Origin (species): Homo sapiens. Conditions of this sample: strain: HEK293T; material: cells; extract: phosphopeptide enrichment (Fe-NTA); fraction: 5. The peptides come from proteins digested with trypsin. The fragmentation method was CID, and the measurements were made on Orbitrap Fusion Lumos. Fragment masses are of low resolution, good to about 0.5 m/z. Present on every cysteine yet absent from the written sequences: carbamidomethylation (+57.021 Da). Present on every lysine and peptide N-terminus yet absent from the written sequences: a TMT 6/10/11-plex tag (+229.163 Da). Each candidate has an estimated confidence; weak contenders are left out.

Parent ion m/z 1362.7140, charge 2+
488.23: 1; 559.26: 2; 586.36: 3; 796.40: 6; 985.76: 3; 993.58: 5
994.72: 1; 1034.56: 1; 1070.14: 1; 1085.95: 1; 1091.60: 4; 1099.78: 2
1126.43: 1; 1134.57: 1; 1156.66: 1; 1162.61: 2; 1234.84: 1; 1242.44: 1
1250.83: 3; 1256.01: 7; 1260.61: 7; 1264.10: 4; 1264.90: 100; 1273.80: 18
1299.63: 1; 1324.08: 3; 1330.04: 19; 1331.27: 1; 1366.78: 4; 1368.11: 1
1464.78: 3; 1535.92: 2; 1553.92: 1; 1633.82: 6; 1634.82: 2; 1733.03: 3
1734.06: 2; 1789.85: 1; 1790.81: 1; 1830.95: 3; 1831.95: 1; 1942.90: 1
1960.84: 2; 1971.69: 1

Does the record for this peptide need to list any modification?
Yes, namely phosphorylation on S6 and phosphorylation on S16.

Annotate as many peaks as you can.
488.23 [b2] | 559.26 [b3] | 586.36 [y3] | 796.40 [b6-H3PO4] | 993.58 [y7-H3PO4] | 994.72 [y7-H3PO4 isotope] | 1091.60 [y7] | 1156.66 [y8-H3PO4] | 1162.61 [b9-H3PO4] | 1260.61 [b9] | 1366.78 [y10-H3PO4] | 1464.78 [y10] | 1535.92 [b12-H3PO4] | 1633.82 [b12] | 1634.82 [b12 isotope] | 1733.03 [y13-H3PO4]

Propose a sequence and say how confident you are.
EEAPAS(+79.97)PLRPLYPQIS(+79.97)PLK
Probability correct: 99%

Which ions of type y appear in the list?
y3, y7 and y10.

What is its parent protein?
Forkhead box protein K1 (FOXK1, P85037), residues 208 to 226.

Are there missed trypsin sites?
It has none.

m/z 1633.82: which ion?
m/z 1633.82 is b12: the first 12 residues (EEAPASPLRPLY), charge 1+.